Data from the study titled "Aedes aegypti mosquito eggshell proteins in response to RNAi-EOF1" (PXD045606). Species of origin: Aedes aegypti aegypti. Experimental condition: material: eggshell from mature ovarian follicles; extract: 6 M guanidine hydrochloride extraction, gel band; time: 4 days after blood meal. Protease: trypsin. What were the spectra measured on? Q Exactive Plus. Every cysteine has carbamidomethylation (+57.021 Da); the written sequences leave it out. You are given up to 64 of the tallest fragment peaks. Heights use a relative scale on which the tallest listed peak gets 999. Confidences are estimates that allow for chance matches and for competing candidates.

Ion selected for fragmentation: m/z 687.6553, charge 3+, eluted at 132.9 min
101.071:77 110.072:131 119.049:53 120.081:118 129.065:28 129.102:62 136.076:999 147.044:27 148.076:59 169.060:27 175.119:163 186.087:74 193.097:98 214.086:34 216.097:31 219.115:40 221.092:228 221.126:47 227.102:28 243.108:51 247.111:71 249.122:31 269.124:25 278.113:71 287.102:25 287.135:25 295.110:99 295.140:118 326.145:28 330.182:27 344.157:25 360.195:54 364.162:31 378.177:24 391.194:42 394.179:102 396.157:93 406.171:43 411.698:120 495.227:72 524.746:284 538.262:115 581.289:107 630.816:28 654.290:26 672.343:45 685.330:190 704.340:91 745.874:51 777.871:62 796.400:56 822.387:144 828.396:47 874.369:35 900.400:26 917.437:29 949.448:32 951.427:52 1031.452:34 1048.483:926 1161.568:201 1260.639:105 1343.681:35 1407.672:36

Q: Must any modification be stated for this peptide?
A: Yes, namely oxidation on M7.

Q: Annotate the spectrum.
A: 175.12 is y1, 391.19 is y3, 538.26 is y4, 685.33 is y5, 822.39 is y6, 411.70 is y6^2, 951.43 is y7, 1048.48 is y8, 524.75 is y8^2, 1161.57 is y9, 581.29 is y9^2, 1260.64 is y10, 630.82 is y10^2, 1407.67 is y11, 704.34 is y11^2, 777.87 is y12^2, 828.40 is y13^2, 949.45 is y16^2, 221.09 is b2, 278.11 is b3, 406.17 is b4, 654.29 is b6, 1031.45 is y8-NH3, 1343.68 is y11-CH4SO, 672.34 is y11-CH4SO^2, 745.87 is y12-CH4SO^2, 796.40 is y13-CH4SO^2, 193.10 is a2, 378.18 is a4, 186.09 is int. GQ, 219.12 is int. M(+15.99)V-CO, 221.13 is int. TF-CO, 227.10 is int. PE, 243.11 is int. GGQ, 247.11 is int. M(+15.99)V, 249.12 is int. TF, 269.12 is int. GQT-H2O, 287.14 is int. GQT, 295.11 is int. FM(+15.99), 344.16 is int. GGQT, 360.20 is int. M(+15.99)VL, 364.16 is int. PEH, 394.18 is int. FM(+15.99)V, 396.16 is int. TFM(+15.99), 495.23 is int. TFM(+15.99)V, 101.07 is Imm-Q, 110.07 is Imm-H, 120.08 is Imm-F, 136.08 is Imm-Y

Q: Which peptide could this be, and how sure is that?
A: YGGQTFM(+15.99)VLPEHFFTDR
Certainty: very strong, 99%